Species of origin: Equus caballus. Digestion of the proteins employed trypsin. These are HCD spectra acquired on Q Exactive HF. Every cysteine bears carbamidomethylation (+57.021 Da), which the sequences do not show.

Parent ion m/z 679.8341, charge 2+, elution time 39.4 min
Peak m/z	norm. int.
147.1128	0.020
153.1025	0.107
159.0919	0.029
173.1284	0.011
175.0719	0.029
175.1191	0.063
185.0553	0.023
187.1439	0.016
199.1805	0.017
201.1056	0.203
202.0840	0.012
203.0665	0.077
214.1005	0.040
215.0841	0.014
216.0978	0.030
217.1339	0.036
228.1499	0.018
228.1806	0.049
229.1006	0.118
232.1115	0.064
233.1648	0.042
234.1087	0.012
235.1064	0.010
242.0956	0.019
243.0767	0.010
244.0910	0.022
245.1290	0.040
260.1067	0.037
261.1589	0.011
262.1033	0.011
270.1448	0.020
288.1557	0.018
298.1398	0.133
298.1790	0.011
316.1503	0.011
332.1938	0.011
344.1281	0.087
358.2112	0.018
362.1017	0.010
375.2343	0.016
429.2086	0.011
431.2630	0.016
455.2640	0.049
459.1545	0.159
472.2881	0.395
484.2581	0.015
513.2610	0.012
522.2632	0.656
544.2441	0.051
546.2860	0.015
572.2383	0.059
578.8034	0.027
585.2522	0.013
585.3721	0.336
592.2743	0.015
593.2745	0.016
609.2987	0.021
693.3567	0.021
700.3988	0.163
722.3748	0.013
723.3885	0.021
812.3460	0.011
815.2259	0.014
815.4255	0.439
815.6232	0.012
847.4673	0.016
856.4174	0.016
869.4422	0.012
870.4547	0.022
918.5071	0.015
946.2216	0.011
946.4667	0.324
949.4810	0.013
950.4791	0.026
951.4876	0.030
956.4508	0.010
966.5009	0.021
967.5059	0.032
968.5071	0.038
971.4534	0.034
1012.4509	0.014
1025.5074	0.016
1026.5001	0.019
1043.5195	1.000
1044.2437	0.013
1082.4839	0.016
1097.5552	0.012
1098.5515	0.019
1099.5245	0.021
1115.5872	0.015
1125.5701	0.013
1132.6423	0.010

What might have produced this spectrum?
DSIPMDDIPSLR, 99%

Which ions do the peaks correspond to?
| m/z | ion |
|---|---|
| 175.12 | y1 |
| 375.23 | y3 |
| 472.29 | y4 |
| 585.37 | y5 |
| 700.40 | y6 |
| 815.43 | y7 |
| 946.47 | y8 |
| 1043.52 | y9 |
| 522.26 | y9^2+ |
| 578.80 | y10^2+ |
| 203.07 | b2 |
| 316.15 | b3 |
| 544.24 | b5 |
| 358.21 | y3-NH3 |
| 455.26 | y4-NH3 |
| 1025.51 | y9-H2O |
| 1026.50 | y9-NH3 |
| 513.26 | y9-H2O^2+ |
| 185.06 | b2-H2O |
| 298.14 | b3-H2O |
| 175.07 | a2 |
| 288.16 | a3 |
| 201.11 | internal PM-CO |
| 229.10 | internal PM |
| 298.18 | internal SIP |
| 344.13 | internal PMD |
| 362.10 | internal MDD |
| 459.15 | internal PMDD |
| 572.24 | internal PMDDI |
Looks chimeric with: FLQDYFDGNLK [z=2] - y1 147.11, b2 261.16, y4 431.26, y5 546.29, y6 693.36, y7 856.42, y8 971.45